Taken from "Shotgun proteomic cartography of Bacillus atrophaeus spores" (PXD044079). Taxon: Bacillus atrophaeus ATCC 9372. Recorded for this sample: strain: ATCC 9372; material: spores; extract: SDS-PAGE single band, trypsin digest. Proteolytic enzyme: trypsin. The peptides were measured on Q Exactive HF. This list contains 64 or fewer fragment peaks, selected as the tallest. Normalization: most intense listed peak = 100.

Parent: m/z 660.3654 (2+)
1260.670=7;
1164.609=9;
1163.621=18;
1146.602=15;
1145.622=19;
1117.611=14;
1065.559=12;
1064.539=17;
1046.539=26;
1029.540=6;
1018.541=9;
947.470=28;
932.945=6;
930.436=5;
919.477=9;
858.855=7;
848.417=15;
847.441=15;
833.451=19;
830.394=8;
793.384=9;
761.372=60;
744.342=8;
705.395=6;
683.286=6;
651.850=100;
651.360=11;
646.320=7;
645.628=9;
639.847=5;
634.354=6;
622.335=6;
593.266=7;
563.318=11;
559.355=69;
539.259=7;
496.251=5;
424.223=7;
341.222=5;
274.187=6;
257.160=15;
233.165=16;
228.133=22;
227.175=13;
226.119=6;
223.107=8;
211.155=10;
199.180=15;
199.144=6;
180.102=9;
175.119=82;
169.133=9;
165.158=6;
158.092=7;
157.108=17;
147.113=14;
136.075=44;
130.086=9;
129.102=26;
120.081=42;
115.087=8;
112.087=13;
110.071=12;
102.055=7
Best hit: RVGWFDSVVVR
Match probability: 0.99
Also possible: none close
Modified residues: none; Theoretical neutral mass: 1318.7146 Da; Precursor error: +1.2 ppm; Explained intensity: 55%; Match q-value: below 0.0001; Stretches of unproven order: G3-D6, S7-V8
Ions assigned: imm R-NH3 at 112.09, imm F at 120.08, y1-H2O at 157.11, y1-NH3 at 158.09, y1 at 175.12, int VV at 199.14, y2-NH3 at 257.16, y2 at 274.19, y5 at 559.36, parent-H2O++ at 651.36, parent-NH3++ at 651.85, b6-NH3 at 744.34, b6 at 761.37, b7-H2O at 830.39, a8 at 919.48, b8-NH3 at 930.44, b8 at 947.47, a9 at 1018.54, b9 at 1046.54, y9 at 1064.54, y10-NH3 at 1146.60, y10 at 1163.62
Probably co-isolated: LILM[+15.9949]GAAAPAFTK [z=2] - y1 at 147.11, b2 at 227.18, y5 at 563.32, y6 at 634.35, y7 at 705.40, y9 at 833.45